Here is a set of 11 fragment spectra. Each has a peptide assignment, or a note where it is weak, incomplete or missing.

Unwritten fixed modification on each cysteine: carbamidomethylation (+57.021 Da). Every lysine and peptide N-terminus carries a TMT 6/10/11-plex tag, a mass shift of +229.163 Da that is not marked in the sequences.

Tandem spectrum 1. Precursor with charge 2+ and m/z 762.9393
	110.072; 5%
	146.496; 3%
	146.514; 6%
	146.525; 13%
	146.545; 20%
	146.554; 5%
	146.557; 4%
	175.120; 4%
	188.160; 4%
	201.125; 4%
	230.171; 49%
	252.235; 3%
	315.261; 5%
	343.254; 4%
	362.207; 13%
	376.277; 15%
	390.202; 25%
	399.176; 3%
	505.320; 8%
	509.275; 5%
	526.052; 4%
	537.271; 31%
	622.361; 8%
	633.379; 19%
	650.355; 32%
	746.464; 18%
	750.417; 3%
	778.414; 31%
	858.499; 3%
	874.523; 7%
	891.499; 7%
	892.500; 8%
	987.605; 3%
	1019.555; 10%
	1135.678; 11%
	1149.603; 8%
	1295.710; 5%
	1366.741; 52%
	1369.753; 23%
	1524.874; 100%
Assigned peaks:
ion	m/z
whole tag	230.171
a(1)	362.207
y(1)	376.277
b(1)	390.202
y(2)	505.320
a(2)	509.275
b(2)	537.271
a(3)	622.361
y(3)	633.379
b(3)	650.355
y(4)	746.464
a(4)	750.417
b(4)	778.414
y(5)	874.523
b(5)	891.499
b(5) isotope	892.500
y(6)	987.605
b(6)	1019.555
Potential peptides:
1) CFIQLQEK isolated at M+1: 99%

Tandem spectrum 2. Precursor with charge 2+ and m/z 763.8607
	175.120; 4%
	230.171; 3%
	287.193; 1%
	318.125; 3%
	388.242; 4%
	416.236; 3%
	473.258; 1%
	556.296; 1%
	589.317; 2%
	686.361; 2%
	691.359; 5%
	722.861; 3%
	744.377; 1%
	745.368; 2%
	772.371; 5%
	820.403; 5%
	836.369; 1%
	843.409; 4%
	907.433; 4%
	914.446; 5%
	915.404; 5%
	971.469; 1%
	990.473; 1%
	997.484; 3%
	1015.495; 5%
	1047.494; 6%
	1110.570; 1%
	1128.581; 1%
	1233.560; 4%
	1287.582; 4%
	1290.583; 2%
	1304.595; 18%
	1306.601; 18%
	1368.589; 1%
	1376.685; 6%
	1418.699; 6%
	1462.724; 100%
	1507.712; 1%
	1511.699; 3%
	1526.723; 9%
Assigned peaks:
ion	m/z
y(1)	175.120
whole tag	230.171
b(1)	287.193
y(2)-NH3	318.125
a(2)	388.242
b(2)	416.236
b(3)	473.258
b(4)-CH4SO	556.296
y(6)	691.359
b(6)-CH4SO	772.371
y(7)	820.403
b(6)	836.369
b(7)-CH4SO	843.409
y(8)	907.433
b(8)-CH4SO	914.446
y(9)-CH4SO	990.473
b(9)-CH4SO	1015.495
y(10)-CH4SO	1047.494
b(10)-CH4SO	1128.581
precursor	1526.723
Potential peptides:
1) GEGM[+15.9949]SQ[+0.9840]AATICR: 90%

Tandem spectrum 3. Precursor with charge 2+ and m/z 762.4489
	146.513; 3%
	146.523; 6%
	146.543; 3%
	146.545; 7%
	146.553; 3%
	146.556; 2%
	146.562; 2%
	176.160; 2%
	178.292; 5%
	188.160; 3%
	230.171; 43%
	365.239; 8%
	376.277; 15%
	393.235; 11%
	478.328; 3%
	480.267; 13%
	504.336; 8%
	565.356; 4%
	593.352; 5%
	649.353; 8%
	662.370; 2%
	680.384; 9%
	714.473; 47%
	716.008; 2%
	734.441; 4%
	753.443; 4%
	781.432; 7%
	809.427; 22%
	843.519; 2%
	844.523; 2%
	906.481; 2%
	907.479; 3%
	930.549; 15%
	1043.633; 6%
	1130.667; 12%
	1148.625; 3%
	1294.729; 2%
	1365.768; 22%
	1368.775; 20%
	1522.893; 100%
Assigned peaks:
ion	m/z
whole tag	230.171
a(1)	365.239
y(1)	376.277
b(1)	393.235
b(2)	480.267
y(2)	504.336
a(3)	565.356
b(3)	593.352
b(4)-H2O	662.370
b(4)	680.384
y(4)	714.473
precursor-NH3²⁺	753.443
a(5)	781.432
b(5)	809.427
y(5)	843.519
y(5) isotope	844.523
b(6)	906.481
b(6) isotope	907.479
y(6)	930.549
y(7)	1043.633
y(8)	1130.667
precursor	1522.893
Potential peptides:
1) YSLSEPLQK isolated at M+1: 99%

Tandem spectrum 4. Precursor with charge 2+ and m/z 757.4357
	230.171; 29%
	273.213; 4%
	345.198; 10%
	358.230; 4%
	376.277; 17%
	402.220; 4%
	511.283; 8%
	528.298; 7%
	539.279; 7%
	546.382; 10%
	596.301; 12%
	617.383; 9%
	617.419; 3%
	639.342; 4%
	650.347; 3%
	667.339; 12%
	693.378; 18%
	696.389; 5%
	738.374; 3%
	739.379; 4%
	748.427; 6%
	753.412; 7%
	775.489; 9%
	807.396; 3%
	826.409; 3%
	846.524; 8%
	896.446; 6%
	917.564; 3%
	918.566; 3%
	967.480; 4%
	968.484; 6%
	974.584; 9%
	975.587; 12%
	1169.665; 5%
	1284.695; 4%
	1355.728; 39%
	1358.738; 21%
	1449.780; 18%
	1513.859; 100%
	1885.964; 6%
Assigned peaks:
ion	m/z
whole tag	230.171
b(1)	345.198
y(1)	376.277
b(2)	402.220
a(3)	511.283
b(3)	539.279
y(3)	546.382
b(4)	596.301
y(4)	617.419
a(5)	639.342
b(5)	667.339
b(6)	738.374
b(6) isotope	739.379
y(6)	775.489
b(7)-H2O	807.396
y(7)	846.524
b(8)	896.446
y(8)	917.564
y(8) isotope	918.566
b(9)	967.480
b(9) isotope	968.484
y(9)	974.584
y(9) isotope	975.587
Potential peptides:
1) N[+0.9840]GHGAASAAGLK isolated at M+1: 90%

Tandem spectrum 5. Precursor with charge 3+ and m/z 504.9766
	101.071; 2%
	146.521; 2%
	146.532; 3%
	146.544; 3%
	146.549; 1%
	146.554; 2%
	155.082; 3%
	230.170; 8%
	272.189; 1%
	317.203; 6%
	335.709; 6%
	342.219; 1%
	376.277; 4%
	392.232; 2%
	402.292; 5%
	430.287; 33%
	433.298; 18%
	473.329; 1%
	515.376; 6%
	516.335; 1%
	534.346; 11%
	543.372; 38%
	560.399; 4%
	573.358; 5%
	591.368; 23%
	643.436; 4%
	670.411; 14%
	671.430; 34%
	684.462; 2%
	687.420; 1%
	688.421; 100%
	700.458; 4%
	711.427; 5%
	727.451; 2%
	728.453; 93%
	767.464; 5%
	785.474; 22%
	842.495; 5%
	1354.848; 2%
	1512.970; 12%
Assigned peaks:
ion	m/z
imm. Q	101.071
int(GP)	155.082
whole tag	230.170
b(1)	317.203
y(5)-H2O²⁺	335.709
y(1)	376.277
a(2)	402.292
b(2)	430.287
y(2)	433.298
a(3)	515.376
y(3)-H2O	516.335
y(3)	534.346
b(3)	543.372
y(4)-H2O	573.358
y(4)	591.368
a(4)	643.436
y(5)-H2O	670.411
b(4)	671.430
y(5)	688.421
a(5)	700.458
b(5)-NH3	711.427
b(5)	728.453
y(6)-H2O	767.464
y(6)	785.474
y(7)	842.495
Potential peptides:
1) SLIQGPPGTGK: 99%

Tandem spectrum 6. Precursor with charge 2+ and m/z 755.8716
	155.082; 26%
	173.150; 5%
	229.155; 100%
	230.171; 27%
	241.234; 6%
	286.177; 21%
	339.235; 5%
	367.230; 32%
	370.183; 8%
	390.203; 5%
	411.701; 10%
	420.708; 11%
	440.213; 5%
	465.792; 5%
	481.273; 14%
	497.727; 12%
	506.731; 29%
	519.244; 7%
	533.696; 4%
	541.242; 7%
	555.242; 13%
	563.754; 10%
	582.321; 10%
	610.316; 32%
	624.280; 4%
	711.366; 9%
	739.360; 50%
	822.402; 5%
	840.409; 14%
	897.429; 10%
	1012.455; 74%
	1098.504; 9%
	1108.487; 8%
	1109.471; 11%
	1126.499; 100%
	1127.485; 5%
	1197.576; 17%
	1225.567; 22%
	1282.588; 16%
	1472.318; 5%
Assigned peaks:
ion	m/z
int(GP)	155.082
y(2)	229.155
whole tag	230.171
y(3)	286.177
a(1)	339.235
b(1)	367.230
b(6)-H2O²⁺	440.213
b(2)	481.273
b(7)-H2O²⁺	497.727
b(7)²⁺	506.731
b(8)-NH3²⁺	555.242
b(8)²⁺	563.754
a(3)	582.321
b(3)	610.316
a(4)	711.366
b(4)	739.360
b(5)-H2O	822.402
b(5)	840.409
b(6)	897.429
b(7)	1012.455
a(8)	1098.504
b(8)-H2O	1108.487
b(8)-NH3	1109.471
b(8)	1126.499
y(11)-NH3	1127.485
a(9)	1197.576
b(9)	1225.567
b(10)	1282.588
Potential peptides:
1) HNEETGDNVGPL: 99%

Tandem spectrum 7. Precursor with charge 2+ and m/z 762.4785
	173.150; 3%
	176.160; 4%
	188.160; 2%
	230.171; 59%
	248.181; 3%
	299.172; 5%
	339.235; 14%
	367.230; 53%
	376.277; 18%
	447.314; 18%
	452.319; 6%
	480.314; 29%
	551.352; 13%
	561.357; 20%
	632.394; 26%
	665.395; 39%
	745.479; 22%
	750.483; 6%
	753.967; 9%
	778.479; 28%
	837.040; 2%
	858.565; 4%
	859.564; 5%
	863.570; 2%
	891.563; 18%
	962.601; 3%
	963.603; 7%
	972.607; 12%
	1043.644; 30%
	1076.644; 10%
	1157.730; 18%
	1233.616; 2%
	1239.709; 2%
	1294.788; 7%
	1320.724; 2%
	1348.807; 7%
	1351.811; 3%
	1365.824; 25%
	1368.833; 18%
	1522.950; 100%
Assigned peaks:
ion	m/z
whole tag	230.171
int(IAN)	299.172
a(1)	339.235
b(1)	367.230
y(1)	376.277
y(2)	447.314
a(2)	452.319
b(2)	480.314
b(3)	551.352
y(3)	561.357
y(4)	632.394
b(4)	665.395
y(5)	745.479
a(5)	750.483
b(5)	778.479
y(6)	858.565
y(6) isotope	859.564
a(6)	863.570
b(6)	891.563
b(7)	962.601
b(7) isotope	963.603
y(7)	972.607
y(8)	1043.644
b(8)	1076.644
precursor	1522.950
Potential peptides:
1) HIANLLANAK isolated at M+1: 99%

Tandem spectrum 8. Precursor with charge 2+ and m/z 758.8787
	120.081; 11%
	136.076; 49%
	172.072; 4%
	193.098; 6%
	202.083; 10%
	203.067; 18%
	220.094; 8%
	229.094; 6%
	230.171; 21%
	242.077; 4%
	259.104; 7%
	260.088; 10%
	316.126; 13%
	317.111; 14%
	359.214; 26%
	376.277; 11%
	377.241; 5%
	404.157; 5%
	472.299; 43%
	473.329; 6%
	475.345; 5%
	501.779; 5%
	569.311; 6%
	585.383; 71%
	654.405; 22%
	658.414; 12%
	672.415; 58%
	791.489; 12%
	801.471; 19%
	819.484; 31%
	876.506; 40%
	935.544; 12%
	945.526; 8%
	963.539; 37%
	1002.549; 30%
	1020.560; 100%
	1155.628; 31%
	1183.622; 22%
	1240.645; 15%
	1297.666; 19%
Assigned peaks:
ion	m/z
imm. F	120.081
imm. Y	136.076
int(GN)	172.072
y(2)-H2O	202.083
y(2)-NH3	203.067
y(2)	220.094
int(GGN)	229.094
whole tag	230.171
y(3)-H2O	259.104
y(3)-NH3	260.088
y(4)-H2O	316.126
y(4)-NH3	317.111
b(1)	359.214
b(2)	472.299
b(3)	585.383
b(4)-H2O	654.405
b(4)	672.415
a(5)	791.489
b(5)-H2O	801.471
b(5)	819.484
b(6)	876.506
a(7)	935.544
b(7)-H2O	945.526
b(7)	963.539
b(8)-H2O	1002.549
b(8)	1020.560
a(9)	1155.628
b(9)	1183.622
b(10)	1240.645
b(11)	1297.666
Potential peptides:
1) EIISFGSGYGGNS: 99%

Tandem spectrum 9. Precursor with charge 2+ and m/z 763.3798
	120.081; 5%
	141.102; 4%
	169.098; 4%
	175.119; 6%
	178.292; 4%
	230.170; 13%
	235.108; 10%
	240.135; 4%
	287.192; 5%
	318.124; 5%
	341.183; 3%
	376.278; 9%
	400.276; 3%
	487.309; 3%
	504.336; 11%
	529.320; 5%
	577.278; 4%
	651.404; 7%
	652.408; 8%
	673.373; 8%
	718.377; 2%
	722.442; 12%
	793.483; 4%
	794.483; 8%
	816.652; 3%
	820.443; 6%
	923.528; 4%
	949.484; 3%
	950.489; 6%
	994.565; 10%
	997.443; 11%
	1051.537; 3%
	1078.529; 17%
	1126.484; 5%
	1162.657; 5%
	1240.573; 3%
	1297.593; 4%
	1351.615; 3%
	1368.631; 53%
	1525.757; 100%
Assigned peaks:
ion	m/z
imm. F	120.081
y(1)	175.119
whole tag	230.170
b(1)	287.192
y(2)-NH3	318.124
b(2)	400.276
b(3)	529.320
y(4)	577.278
b(5)	673.373
b(6)	820.443
b(7)	949.484
y(8)	997.443
b(8)	1078.529
y(9)	1126.484
precursor	1525.757
Potential peptides:
1) GLQ[+0.9840]GSFEELCR: 99%

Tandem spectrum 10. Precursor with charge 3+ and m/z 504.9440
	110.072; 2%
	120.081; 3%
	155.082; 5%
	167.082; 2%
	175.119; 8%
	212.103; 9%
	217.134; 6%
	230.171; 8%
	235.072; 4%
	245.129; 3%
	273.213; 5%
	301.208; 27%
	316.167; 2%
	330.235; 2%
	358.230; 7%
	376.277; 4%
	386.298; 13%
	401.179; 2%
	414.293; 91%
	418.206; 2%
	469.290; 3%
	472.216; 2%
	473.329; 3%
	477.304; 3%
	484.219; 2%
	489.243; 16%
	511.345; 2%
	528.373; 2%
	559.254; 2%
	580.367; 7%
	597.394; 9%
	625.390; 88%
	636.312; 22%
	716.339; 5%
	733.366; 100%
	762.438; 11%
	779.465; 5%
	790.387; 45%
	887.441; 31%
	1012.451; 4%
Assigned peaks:
ion	m/z
imm. F	120.081
int(PG)	155.082
y(1)	175.119
int(PN)	212.103
int(PF-CO)	217.134
whole tag	230.171
int(PF)	245.129
a(1)	273.213
b(1)	301.208
int(PFA)	316.167
a(2)	386.298
y(3)-NH3	401.179
b(2)	414.293
y(3)	418.206
y(4)-NH3	472.216
y(4)	489.243
b(3)	511.345
int(PFANE)	559.254
a(4)	597.394
b(4)	625.390
y(5)	636.312
y(6)-NH3	716.339
y(6)	733.366
b(6)-NH3	762.438
b(6)	779.465
y(7)	790.387
y(8)	887.441
Potential peptides:
1) AIPNPGPFANER isolated at M+1: 99%

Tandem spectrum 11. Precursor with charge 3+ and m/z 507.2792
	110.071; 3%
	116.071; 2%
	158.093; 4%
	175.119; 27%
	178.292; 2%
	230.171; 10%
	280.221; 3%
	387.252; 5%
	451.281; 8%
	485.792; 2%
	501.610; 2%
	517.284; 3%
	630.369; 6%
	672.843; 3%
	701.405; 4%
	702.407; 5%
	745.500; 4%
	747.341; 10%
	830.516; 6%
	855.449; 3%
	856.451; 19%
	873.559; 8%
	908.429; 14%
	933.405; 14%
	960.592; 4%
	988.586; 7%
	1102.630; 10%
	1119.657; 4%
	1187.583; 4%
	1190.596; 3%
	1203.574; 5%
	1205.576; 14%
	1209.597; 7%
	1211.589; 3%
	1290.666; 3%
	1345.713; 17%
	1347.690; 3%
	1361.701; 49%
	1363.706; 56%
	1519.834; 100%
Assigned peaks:
ion	m/z
y(1)-NH3	158.093
y(1)	175.119
whole tag	230.171
b(3)²⁺	387.252
b(5)²⁺	451.281
b(6)-H2O²⁺	485.792
precursor-NH3³⁺	501.610
a(3)	745.500
y(7)	747.341
b(4)	830.516
y(9)	933.405
a(6)	960.592
b(6)	988.586
b(7)	1102.630
b(9)	1345.713
precursor	1519.834
Potential peptides:
1) KGEGASNQN[+0.9840]R: 60%
2) KGEGASNQ[+0.9840]NR: 40%

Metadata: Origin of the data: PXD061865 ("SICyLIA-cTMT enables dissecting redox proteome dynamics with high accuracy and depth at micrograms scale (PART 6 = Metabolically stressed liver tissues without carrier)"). Source organism: Mus musculus. This study develops SICyLIA-TMT, which labels reduced and reversibly oxidized cysteines with light and heavy iodoacetamide and multiplexes samples with TMT, to quantify cysteine oxidation and protein levels together. This part measures liver tissue from leptin-deficient obese ob/ob mice and lean wild-type mice without a carrier channel, with all samples mixed in one TMT set. Liver lysed in SDS buffer with light IAA; reversible oxidations reduced with DTT and alkylated with heavy IAA; TCA precipitation, Lys-C/trypsin digestion, TMT labelling, high-pH reverse-phase fractionation, nano-LC-MS/MS on Orbitrap Fusion Lumos; MaxQuant. Recorded for this sample: strain: C57BL/6J background; material: liver; tmt channels: wild type and ob/ob mouse livers. The digesting enzyme was trypsin. Spectra from Orbitrap Fusion Lumos. Fragment m/z values are singly charged equivalents where a charge could be assigned, and as recorded otherwise.